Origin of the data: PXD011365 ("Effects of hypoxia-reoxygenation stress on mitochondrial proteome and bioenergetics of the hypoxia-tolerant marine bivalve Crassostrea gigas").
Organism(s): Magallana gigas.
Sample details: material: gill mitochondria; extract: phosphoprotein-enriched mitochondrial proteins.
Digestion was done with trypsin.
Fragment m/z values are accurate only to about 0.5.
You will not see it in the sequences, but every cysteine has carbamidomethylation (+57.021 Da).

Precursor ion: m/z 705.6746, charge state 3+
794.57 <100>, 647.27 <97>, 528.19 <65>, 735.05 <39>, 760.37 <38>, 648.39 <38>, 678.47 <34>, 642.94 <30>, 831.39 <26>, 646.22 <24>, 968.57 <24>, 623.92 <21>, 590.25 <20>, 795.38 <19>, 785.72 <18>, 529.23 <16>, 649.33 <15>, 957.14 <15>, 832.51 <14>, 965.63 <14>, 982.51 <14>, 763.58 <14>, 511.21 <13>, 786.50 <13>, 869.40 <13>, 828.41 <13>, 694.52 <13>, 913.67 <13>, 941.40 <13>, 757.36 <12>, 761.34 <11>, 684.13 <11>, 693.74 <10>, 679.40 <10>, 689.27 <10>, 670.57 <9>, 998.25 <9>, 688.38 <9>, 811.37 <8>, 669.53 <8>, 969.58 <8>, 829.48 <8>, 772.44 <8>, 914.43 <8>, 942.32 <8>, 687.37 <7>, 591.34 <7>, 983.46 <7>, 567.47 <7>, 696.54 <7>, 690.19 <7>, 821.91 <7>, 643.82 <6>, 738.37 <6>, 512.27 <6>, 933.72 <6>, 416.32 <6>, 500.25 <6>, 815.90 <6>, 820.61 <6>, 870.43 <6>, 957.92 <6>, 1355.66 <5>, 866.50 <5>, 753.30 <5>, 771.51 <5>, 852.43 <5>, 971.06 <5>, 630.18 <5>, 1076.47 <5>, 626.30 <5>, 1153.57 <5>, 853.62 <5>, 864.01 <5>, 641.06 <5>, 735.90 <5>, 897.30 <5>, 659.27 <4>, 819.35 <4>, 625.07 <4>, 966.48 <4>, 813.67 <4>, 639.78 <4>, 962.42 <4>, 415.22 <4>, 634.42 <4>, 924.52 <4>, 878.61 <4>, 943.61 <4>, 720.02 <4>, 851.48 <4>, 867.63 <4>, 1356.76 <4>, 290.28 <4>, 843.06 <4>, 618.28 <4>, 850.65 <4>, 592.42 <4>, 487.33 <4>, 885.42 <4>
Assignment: NADNIPLMIGNMAIGNWDR
Reliability: secure
Mods: none; Molecular formula: C90H143N27O28S2; Theoretical neutral mass: 2114.0037 Da; Error: -0.8 ppm; Matched intensity: 60%; Precursor neutral mass: 2114.002 Da; Order not fixed by the main ion series: N1-A2, D3-N4, P6-L7, N16-W17
Peak labels: 794.57 y14++; 647.27 y5; 528.19 b5; 735.05 b14++; 760.37 y6; 648.39 y5 isotope; 678.47 b13++; 642.94 b12++; 831.39 y7; 623.92 y11++; 590.25 y4; 529.23 b5 isotope; 832.51 y7 isotope; 965.63 y17++; 982.51 b9; 763.58 b15++; 511.21 b5-NH3 or b10-H2O++; 869.40 b8; 913.67 b17++; 761.34 y6 isotope; 689.27 y12++; 811.37 b16-H2O++; 669.53 b13-H2O++; 591.34 y4 isotope; 983.46 b9 isotope; 738.37 b7; 870.43 b8 isotope; 1355.66 b13; 971.06 b18++; 1076.47 y9; 1153.57 b11; 962.42 y8; 415.22 b4; 1356.76 b13 isotope; 290.28 y2